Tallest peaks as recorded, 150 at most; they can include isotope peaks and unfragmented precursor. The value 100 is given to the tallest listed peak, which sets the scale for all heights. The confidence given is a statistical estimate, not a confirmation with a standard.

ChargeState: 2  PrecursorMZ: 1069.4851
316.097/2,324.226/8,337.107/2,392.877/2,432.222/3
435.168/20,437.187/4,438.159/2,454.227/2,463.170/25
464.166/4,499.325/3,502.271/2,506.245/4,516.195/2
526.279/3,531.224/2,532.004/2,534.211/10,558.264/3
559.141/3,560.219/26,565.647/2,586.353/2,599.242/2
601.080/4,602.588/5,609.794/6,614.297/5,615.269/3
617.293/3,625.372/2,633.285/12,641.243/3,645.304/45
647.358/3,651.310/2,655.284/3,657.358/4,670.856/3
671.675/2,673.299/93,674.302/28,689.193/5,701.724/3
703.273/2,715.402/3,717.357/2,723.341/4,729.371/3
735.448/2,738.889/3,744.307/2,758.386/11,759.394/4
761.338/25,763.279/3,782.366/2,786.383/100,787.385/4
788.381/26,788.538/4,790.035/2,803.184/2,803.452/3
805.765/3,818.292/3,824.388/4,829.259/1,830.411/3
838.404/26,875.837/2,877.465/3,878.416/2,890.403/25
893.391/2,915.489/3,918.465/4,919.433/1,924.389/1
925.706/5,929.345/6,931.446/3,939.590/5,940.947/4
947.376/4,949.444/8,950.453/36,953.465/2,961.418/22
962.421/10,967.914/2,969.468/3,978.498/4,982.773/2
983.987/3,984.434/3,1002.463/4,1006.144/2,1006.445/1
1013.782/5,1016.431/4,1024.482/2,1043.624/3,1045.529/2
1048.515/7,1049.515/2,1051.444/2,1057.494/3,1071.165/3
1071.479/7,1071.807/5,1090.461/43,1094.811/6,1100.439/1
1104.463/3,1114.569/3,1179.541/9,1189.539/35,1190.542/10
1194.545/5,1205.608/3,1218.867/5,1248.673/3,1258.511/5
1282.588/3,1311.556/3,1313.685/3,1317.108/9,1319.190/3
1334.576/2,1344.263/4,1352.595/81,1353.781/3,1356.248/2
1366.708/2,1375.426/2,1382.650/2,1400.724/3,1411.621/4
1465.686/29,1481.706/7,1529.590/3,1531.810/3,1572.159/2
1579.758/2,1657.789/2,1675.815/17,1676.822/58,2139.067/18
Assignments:
316.097 b3
324.226 internal-PLI
435.168 a4
463.170 b4
516.195 y4-H2O
534.211 y4
560.219 b5
615.269 y5-H2O
633.285 y5
645.304 a6
655.284 b6-H2O
673.299 b6
674.302 b6 isotope
715.402 internal-PLIYVE
744.307 y6-NH3
758.386 a7
759.394 a7 isotope
761.338 y6
786.383 b7
787.385 b7 isotope
838.404 y14^2
931.446 b8-H2O
949.444 b8
961.418 y8
962.421 y8 isotope
1048.515 b9
1049.515 b9 isotope
1090.461 y9
1189.539 y10
1190.542 y10 isotope
1334.576 y11-H2O
1352.595 y11
1465.686 y12
1657.789 y14-H2O
1675.815 y14
Proposed sequence: (pyro)-QM(ox)GFPLIYVEAEQVEDDR
Estimated probability: 0.99
Molecular formula: C94H140N22O33S; Theoretical neutral mass: 2136.9674 Da; Precursor mass error: -5.5 ppm; Matched intensity: 58%; Cleavages seen: 11 of 17; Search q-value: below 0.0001; Source protein: Puromycin-sensitive aminopeptidase (NPEPPS, P55786); Protein positions: 500-517; Taxon: Homo sapiens; Neutral mass: 2136.956 Da; Stretches of unproven order: Q1-G3, A11-E12, E15-R18

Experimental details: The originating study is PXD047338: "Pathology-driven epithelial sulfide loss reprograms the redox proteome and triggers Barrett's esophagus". The sample was sourced from Homo sapiens. The sample: material: esophageal biopsy. Enzymatic digestion was performed using trypsin. The mass spectrometer used for acquisition was timsTOF Pro 2.